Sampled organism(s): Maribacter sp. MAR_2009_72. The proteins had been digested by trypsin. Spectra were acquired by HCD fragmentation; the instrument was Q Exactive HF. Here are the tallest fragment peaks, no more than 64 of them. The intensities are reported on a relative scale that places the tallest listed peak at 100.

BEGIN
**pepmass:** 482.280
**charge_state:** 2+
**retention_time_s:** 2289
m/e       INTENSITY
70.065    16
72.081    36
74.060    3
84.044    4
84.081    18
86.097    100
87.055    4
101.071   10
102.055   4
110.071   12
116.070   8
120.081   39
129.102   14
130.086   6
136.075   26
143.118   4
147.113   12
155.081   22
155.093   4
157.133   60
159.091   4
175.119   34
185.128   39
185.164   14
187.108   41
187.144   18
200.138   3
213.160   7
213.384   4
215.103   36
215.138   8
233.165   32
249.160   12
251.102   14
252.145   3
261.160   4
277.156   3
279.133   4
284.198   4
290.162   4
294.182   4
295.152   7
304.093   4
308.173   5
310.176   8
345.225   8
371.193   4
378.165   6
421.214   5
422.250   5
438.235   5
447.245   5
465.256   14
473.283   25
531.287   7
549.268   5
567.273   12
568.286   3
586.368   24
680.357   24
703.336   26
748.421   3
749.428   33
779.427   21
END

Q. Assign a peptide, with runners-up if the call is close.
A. ALVLEQYK 0.99

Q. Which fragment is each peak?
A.
147.113 y1
310.176 y2
438.235 y3
567.273 y4
680.357 y5
779.427 y6
185.128 b2
284.198 b3
129.102 y1-H2O
130.086 y1-NH3
549.268 y4-H2O
157.133 a2
185.164 int. LV-CO
213.160 int. LV
371.193 int. LEQ
72.081 immonium V
84.044 immonium E-H2O
84.081 immonium K-NH3
86.097 immonium L/I
101.071 immonium Q
102.055 immonium E
136.075 immonium Y